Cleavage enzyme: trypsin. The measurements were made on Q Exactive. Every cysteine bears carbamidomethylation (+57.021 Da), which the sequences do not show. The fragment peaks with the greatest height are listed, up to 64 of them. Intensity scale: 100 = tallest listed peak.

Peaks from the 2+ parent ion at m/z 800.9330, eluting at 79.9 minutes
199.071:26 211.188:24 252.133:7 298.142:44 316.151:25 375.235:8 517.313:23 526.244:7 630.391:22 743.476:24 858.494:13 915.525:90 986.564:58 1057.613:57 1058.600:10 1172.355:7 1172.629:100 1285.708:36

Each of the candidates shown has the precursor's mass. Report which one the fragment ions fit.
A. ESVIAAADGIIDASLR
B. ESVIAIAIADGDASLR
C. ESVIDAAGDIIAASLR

Answer: C

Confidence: high, 99%
Fragment annotation:
199.071	b2-H2O
298.142	b3-H2O
316.151	b3
375.235	y3
517.313	y5
526.244	b5-H2O
630.391	y6
743.476	y7
858.494	y8
915.525	y9
986.564	y10
1057.613	y11
1172.629	y12
1285.708	y13